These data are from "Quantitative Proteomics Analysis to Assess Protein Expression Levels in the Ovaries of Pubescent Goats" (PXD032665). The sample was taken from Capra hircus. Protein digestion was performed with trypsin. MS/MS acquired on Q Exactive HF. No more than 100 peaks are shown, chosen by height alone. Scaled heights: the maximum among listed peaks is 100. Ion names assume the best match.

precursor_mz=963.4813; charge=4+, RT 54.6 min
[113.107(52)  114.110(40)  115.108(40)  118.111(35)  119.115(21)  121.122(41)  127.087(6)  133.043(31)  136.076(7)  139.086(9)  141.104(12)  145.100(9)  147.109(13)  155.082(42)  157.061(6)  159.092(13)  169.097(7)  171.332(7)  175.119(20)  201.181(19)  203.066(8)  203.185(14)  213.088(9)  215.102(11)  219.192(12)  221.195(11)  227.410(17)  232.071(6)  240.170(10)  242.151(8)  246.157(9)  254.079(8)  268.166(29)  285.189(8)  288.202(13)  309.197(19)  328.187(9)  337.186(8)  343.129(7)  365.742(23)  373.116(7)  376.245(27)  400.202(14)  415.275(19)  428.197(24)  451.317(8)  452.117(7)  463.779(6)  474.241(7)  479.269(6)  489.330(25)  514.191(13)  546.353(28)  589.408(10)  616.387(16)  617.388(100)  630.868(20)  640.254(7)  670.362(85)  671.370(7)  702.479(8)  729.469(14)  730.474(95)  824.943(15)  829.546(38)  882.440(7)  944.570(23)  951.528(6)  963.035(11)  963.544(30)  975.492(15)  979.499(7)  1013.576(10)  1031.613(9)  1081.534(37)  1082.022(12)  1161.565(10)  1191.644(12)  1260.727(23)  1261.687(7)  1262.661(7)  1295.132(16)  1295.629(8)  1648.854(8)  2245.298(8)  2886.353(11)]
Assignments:
- 113.107: reporter
- 114.110: reporter
- 115.108: reporter
- 118.111: reporter
- 119.115: reporter
- 121.122: reporter
- 127.087: int(PG-CO)
- 133.043: imm(C(cam))
- 141.104: int(AP-CO)
- 155.082: int(PG)
- 159.092: imm(W)
- 169.097: int(AP)
- 175.119: y1+
- 203.066: int(DS)
- 213.088: int(PD)
- 215.102: int(VD)
- 242.151: int(LGA)
- 246.157: y2+
- 268.166: int(PGL)
- 328.187: int(LVD)
- 373.116: int(C[+57.0215]PD)
- 376.245: b1+
- 428.197: int(PGLC[+57.0215])
- 474.241: y4+
- 489.330: b2+
- 514.191: int(PDWD)
- 546.353: b3+
- 617.388: b4+
- 630.868: y9++
- 670.362: y6+
- 671.370: y6+ isotope
- 702.479: a5+
- 730.474: b5+
- 824.943: y12++
- 829.546: b6+
- 882.440: y13++
- 944.570: b7+
- 975.492: y14++
- 1013.576: b8-H2O+
- 1031.613: b8+
- 1081.534: y16++
- 1161.565: y17++
- 1191.644: b9+
- 1260.727: y9+
- 1262.661: b10+
- 1295.132: y20++
- 1295.629: y20++ isotope
- 1648.854: y12+
Putative IDs:
1. [+304.2054]-ALGALVDSC[+57.0215]APGLC[+57.0215]PDWDSWDASK[+304.2054]PVNNAR, 0.99
Modifications: an iTRAQ 8-plex tag on the N-terminus, carbamidomethylation on C9, carbamidomethylation on C14 and an iTRAQ 8-plex tag on K24; Molecular formula: C153[13C]14H260N46[15N]2O52S2; Calculated monoisotopic mass: 3849.9028 Da; Bonds covered: 20 of 29; Taxon: Capra hircus